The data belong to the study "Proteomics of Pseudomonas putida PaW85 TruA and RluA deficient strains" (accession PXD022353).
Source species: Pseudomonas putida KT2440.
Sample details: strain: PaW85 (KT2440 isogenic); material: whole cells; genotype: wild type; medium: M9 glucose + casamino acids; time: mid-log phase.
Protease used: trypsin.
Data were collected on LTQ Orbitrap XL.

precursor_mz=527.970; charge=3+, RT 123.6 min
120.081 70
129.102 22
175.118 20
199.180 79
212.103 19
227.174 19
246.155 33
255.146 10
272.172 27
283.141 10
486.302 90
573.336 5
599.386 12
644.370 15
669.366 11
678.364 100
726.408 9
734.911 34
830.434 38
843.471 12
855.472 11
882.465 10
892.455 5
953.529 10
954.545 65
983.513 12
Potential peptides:
1. LLTRPDGETLTLPR - firm
PTMs: none
Bond coverage: 7 of 13
Protein: DNA-binding response regulator (gltR-I, Q88R63)
Location: 148-161
Order not fixed by the main ion series: T3-E8, T11-L12
What each peak is:
- y12²⁺, 678.364
- y4, 486.302
- a2, 199.180
- y13²⁺, 734.911
- y2, 272.172
- y1, 175.118
- b2, 227.174
- y5, 599.386
- b9, 983.513
- y12-H2O²⁺, 669.366
- y2-NH3, 255.146
- b8, 882.465